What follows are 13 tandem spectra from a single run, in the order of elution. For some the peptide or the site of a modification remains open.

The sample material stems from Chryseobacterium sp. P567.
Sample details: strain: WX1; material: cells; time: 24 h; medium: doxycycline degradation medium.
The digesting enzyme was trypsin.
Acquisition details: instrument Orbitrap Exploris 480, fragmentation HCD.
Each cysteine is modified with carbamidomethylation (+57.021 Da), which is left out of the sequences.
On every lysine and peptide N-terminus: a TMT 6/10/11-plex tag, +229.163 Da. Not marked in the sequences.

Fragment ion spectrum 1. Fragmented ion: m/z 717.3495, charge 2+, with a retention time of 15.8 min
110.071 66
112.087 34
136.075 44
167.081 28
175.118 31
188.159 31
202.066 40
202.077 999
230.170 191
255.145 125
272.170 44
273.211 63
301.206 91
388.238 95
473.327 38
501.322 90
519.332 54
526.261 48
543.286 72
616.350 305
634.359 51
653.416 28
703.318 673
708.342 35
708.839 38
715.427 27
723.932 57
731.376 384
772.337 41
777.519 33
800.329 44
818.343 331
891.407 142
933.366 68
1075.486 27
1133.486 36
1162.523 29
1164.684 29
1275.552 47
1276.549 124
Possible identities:
1. ASLN[Deamidated]N[Deamidated]CPSSPR (99%)
PTMs: deamidation on N4 and deamidation on N5
Chemical formula: C55[13C]4H97N16[15N]O22S
Calculated monoisotopic mass: 1432.6819 Da
Precursor mass error: +1.8 ppm
Bonds covered: 9 of 10
Fragment annotation: y6 = 703.318; b5 = 731.376; y7 = 818.343; b4 = 616.350; intact tag = 230.170; b6 = 891.407; y2-NH3 = 255.145; b2 = 388.238; b1 = 301.206; b3 = 501.322; y5 = 543.286; y8 = 933.366; a1 = 273.211; y5-NH3 = 526.261; y7-H2O = 800.329; y2 = 272.170; a3 = 473.327; parent-NH3^2+ = 708.839; y10 = 1133.486; parent-H2O^2+ = 708.342; immonium R-NH3 = 112.087; y1 = 175.118; b9 = 1162.523; b8 = 1075.486

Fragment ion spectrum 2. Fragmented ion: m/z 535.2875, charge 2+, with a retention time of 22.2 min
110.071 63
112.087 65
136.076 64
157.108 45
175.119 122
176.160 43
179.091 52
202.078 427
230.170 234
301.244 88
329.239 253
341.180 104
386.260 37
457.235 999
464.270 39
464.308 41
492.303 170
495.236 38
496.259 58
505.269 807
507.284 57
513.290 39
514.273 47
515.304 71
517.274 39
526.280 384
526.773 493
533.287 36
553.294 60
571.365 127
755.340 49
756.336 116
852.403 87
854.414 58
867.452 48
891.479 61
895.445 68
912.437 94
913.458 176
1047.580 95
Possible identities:
1. VGEGMLGR, carrying a sodium ion in place of a proton (+21.982 Da) at an undetermined site (25%)
2. anything else (75%)
Fragment annotation: parent-NH3^2+ = 526.773; parent-H2O^2+ = 526.280; b1 = 329.239; intact tag = 230.170; y1 = 175.119; a1 = 301.244; b7 = 895.445; immonium R-NH3 = 112.087; a7 = 867.452; y1-H2O = 157.108; b2 = 386.260; y5 = 533.287

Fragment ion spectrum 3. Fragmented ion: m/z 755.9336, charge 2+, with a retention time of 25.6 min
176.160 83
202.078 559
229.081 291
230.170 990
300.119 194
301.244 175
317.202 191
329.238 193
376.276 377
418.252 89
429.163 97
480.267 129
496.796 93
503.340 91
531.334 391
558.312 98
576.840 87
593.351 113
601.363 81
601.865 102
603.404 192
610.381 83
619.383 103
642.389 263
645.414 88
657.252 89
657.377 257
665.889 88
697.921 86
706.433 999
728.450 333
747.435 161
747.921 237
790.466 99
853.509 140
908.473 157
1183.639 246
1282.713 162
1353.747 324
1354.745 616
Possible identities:
1. SYLQ[Deamidated]ADGAVK (35%)
2. SYLQADGAVK at M+1 (20%)
3. anything else (45%)
The extra dalton could be deamidation or an isotope peak.
Fragment annotation under the best match: intact tag = 230.170; y1 = 376.276; y4 = 603.404; b1 = 317.202; b2 = 480.267; b3 = 593.351

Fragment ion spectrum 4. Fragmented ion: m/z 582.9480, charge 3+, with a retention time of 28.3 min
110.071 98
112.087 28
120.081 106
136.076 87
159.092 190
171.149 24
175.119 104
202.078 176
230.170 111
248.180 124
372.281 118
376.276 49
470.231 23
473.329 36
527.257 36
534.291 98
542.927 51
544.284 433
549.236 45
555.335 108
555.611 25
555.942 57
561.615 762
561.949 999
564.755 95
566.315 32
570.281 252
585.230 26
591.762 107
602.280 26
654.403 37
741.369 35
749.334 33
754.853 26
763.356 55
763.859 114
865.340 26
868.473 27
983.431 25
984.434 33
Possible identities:
1. M[Oxidation]IEVFSNDPANSR, carrying a sodium ion in place of a proton (+21.982 Da) at an undetermined site (40%)
2. anything else (60%)
Fragment annotation: parent-CH4SO^3+ isotope = 561.949; parent-CH4SO^3+ = 561.615; y5 = 544.284; intact tag = 230.170; b3-CH4SO = 555.335; immonium F = 120.081; y1 = 175.119; y10^2+ = 564.755; b4-CH4SO = 654.403; y5-NH3 = 527.257; immonium R-NH3 = 112.087; y8-NH3 = 865.340

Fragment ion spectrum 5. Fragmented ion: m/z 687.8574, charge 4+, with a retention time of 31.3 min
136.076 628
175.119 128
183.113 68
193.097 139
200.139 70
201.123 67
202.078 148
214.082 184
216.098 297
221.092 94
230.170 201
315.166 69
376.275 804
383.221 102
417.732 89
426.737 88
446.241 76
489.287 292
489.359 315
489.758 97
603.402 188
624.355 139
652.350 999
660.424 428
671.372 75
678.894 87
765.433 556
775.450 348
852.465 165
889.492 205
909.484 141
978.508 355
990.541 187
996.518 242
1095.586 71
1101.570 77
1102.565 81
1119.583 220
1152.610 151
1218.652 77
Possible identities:
1. GTTYLSGSVGYSQVETNN[Deamidated]GNLK (98%)
PTMs: deamidation on N18
Chemical formula: C113[13C]8H192N28[15N]2O42
Calculated monoisotopic mass: 2747.4019 Da
Precursor mass error: -0.5 ppm
Bonds covered: 17 of 21
Fragment annotation: b4 = 652.350; y1 = 376.275; immonium Y = 136.076; b5 = 765.433; y4 = 660.424; b8-H2O = 978.508; y5 = 775.450; y2 = 489.359; internal-SQ = 216.098; b3 = 489.287; b8 = 996.518; y8 = 1119.583; y6 = 889.492; intact tag = 230.170; y3 = 603.402; y7 = 990.541; b6 = 852.465; b10 = 1152.610; b7 = 909.484; a4 = 624.355; internal-GY-CO = 193.097; internal-GY = 221.092; y8-NH3 = 1102.565; y9 = 1218.652; y8-H2O = 1101.570; b9 = 1095.586; internal-SQV = 315.166; internal-LS-H2O = 183.113; internal-LS = 201.123

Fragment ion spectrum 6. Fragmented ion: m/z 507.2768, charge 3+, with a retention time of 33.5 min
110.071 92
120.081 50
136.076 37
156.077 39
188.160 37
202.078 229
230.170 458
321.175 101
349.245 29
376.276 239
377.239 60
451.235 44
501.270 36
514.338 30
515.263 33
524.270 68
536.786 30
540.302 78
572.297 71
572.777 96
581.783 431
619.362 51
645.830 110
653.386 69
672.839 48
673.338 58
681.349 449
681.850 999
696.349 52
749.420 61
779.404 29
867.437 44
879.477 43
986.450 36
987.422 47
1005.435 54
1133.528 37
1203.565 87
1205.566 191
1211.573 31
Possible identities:
1. FYLPEQDK + a sodium ion in place of a proton (+21.982 Da) (site open) (90%)
Fragment annotation: intact tag = 230.170; y1 = 376.276; b2 = 540.302; y7^2+ = 572.297; b3 = 653.386; b1 = 377.239; y3 = 619.362; immonium F = 120.081; y5 = 867.437; immonium Y = 136.076; parent-H2O^3+ = 501.270; a1 = 349.245

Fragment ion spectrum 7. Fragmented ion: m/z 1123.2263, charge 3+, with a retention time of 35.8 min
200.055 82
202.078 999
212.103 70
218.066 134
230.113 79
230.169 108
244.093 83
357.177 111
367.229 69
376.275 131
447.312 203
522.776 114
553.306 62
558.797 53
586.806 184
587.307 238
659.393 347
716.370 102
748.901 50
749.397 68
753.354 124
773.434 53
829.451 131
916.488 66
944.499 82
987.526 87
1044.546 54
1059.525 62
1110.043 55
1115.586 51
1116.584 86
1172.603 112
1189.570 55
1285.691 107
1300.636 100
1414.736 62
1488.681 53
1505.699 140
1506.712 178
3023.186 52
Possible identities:
1. HWYLSAGAGLQTQFAPGYEDGNNPDAK at M+2 (98%)
PTMs: only the fixed ones
Chemical formula: C146[13C]8H223N37[15N]2O46
Calculated monoisotopic mass: 3364.6518 Da
Bonds covered: 17 of 26
Fragment annotation: y4 = 659.393; b9^2+ isotope = 587.307; y2 = 447.312; b9^2+ = 586.806; y12 isotope = 1506.712; y12 = 1505.699; y1 = 376.275; b4 = 829.451; y12^2+ = 753.354; b7^2+ = 522.776; b9 = 1172.603; intact tag = 230.169; b10 = 1285.691; b3 = 716.370; b6 = 987.526; b8 isotope = 1116.584; y7 = 944.499; internal-QT = 230.113; internal-NP = 212.103; b1 = 367.229; b12-H2O^2+ isotope = 749.397; b5 = 916.488; b2 = 553.306; y8 = 1059.525; b7 = 1044.546; y12-NH3 = 1488.681; y5 = 773.434; b8 = 1115.586; b12-H2O^2+ = 748.901

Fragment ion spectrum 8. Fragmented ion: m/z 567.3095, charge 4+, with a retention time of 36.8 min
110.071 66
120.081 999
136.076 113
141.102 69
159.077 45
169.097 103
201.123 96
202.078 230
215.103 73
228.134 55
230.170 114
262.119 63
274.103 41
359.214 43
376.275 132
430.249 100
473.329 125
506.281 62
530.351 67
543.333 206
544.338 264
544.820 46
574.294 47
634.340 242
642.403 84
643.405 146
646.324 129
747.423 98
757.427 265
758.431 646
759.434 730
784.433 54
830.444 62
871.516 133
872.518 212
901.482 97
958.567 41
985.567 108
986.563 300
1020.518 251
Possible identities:
1. TDAELAAVPALGGSPLTAT[Dehydrated]GSR (15%)
2. TDAELAAVPALGGSPLT[Dehydrated]ATGSR (15%)
3. TDAELAAVPALGGSPLTATGS[Dehydrated]R (10%)
4. anything else (60%)
Positional isomers that this scan does not fully resolve.
Fragment annotation under the best match: b4 = 646.324; intact tag = 230.170; b7 = 901.482; b6 = 830.444; y8 = 784.433; y6 = 574.294

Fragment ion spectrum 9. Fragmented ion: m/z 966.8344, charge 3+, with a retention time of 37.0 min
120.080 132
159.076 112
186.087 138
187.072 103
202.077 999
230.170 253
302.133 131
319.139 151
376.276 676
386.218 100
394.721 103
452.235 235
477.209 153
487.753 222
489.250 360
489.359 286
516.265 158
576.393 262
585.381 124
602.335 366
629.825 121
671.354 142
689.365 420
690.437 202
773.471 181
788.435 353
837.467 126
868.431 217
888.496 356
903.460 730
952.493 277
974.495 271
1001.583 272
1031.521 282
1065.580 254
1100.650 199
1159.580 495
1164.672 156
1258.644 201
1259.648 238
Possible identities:
1. SGDISVDAGQVAAGN[Deamidated]FIIDM[Oxidation]NSIK at M+1 (85%)
2. anything else (15%)
PTMs: deamidation on N15 and oxidation on M20
Chemical formula: C119[13C]8H207N29[15N]2O43S
Calculated monoisotopic mass: 2896.4894 Da
Bonds covered: 16 of 23
Fragment annotation: b7 = 903.460; y1 = 376.276; b10 = 1159.580; b5 = 689.365; b4 = 602.335; b3 = 489.250; y6-CH4SO = 888.496; b6 = 788.435; y2 = 489.359; b9 = 1031.521; y6 = 952.493; y7-CH4SO = 1001.583; b8 = 974.495; y3 = 576.393; y7 = 1065.580; intact tag = 230.170; b11 isotope = 1259.648; y4 = 690.437; b11 = 1258.644; y5-CH4SO = 773.471; b5-H2O = 671.354; internal-GQ = 186.087; immonium F = 120.080; internal-SVD = 302.133; y5 = 837.467; internal-DA-CO = 159.076; internal-DA = 187.072

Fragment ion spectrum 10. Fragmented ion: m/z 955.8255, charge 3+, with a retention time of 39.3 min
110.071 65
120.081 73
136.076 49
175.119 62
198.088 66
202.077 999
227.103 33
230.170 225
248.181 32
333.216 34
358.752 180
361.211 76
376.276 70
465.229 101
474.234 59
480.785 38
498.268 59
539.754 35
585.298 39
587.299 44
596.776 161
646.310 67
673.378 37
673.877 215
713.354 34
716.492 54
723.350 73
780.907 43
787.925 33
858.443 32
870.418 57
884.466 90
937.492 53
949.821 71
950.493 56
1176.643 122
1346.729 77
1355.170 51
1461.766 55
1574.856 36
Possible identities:
1. M[Oxidation]HSQ[Deamidated]SFIN[Deamidated]VLDGISEEDALKR (80%)
2. anything else (20%)
Fragment annotation: intact tag = 230.170; y10^2+ = 673.877; y4^2+ = 358.752; b8^2+ = 596.776; y8 = 1176.643; y10 = 1346.729; immonium F = 120.081; parent-H2O^3+ = 949.821; b9^2+ = 646.310; immonium H = 110.071; y1 = 175.119; y11 = 1461.766; y4 = 716.492; y6^2+ = 480.785; y12 = 1574.856; y12^2+ = 787.925

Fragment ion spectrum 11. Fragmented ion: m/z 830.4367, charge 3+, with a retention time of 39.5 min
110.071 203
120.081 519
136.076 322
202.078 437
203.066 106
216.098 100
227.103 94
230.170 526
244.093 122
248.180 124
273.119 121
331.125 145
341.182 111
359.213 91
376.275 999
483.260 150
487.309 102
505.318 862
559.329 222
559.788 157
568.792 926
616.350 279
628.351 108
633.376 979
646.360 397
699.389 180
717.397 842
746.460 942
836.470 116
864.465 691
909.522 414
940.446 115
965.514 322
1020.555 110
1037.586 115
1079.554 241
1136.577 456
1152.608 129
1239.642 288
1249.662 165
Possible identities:
1. ESLSAFTNGLSDQYLQEK at M+1 (99%)
PTMs: only the fixed ones
Chemical formula: C104[13C]8H176N24[15N]2O37
Calculated monoisotopic mass: 2487.2899 Da
Bonds covered: 16 of 17
Fragment annotation: y1 = 376.275; y3 = 633.376; y4 = 746.460; y2 = 505.318; b5 = 717.397; b6 = 864.465; intact tag = 230.170; immonium F = 120.081; b9 = 1136.577; y5 = 909.522; b4 = 646.360; immonium Y = 136.076; b7 = 965.514; y8 = 1239.642; y3-NH3 = 616.350; b8 = 1079.554; b3 = 559.329; b5-H2O = 699.389; b10 = 1249.662; internal-SDQ = 331.125; y7 = 1152.608; internal-DQ = 244.093; internal-TNG = 273.119; a6 = 836.470; y6 = 1037.586; y6-NH3 = 1020.555; b4-H2O = 628.351; internal-SD = 203.066; y2-H2O = 487.309; internal-TN = 216.098; b1 = 359.213

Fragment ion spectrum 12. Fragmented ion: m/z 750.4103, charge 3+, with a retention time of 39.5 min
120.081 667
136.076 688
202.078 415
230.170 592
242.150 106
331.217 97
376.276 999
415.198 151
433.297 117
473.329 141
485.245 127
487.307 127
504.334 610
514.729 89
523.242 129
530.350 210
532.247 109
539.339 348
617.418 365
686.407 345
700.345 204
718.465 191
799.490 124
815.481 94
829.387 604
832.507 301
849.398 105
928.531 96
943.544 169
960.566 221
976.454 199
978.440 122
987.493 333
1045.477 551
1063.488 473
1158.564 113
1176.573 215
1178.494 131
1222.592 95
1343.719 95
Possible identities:
1. TPAGGGTTDYAVEIFYK at M+1 (85%)
2. anything else (15%)
PTMs: only the fixed ones
Chemical formula: C98[13C]8H160N20[15N]2O31
Calculated monoisotopic mass: 2247.1829 Da
Bonds covered: 7 of 16
Fragment annotation: y1 = 376.276; immonium Y = 136.076; immonium F = 120.081; intact tag = 230.170; y2 = 539.339; y3 = 686.407; b9 = 987.493; y4 = 799.490; b1 = 331.217; y5 = 928.531

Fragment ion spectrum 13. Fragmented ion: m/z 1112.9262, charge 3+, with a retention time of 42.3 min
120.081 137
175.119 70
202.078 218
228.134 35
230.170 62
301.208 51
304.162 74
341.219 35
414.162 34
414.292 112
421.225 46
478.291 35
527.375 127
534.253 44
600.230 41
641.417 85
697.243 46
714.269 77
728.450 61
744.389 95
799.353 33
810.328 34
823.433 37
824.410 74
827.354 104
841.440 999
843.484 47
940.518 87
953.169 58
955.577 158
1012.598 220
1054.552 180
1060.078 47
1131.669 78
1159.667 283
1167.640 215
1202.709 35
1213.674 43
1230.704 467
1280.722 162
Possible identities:
1. AIINSNLGFAPSNN[Deamidated]GENIILNVPPLTEER (65%)
2. AIINSNLGFAPSN[Deamidated]NGENIILNVPPLTEER (15%)
3. AIINSNLGFAPSNNGEN[Deamidated]IILNVPPLTEER (10%)
Fragment annotation under the best match: y7 = 841.440; b10 = 1230.704; b9 = 1159.667; b8 = 1012.598; y10 = 1167.640; y9 = 1054.552; y11 = 1280.722; b7 = 955.577; immonium F = 120.081; b3 = 527.375; b2 = 414.292; y6 = 744.389; y8 = 940.518; b4 = 641.417; a9 = 1131.669; y2 = 304.162; y7-NH3 = 824.410; y1 = 175.119; intact tag = 230.170; b5 = 728.450; b1 = 301.208; y7^2+ = 421.225; y4 = 534.253; b10-NH3 = 1213.674; internal-PSNN[Deamidated]GE = 600.230; y7-H2O = 823.433; a10 = 1202.709; internal-IIN = 341.219; internal-IN = 228.134; internal-PSNN[Deamidated] = 414.162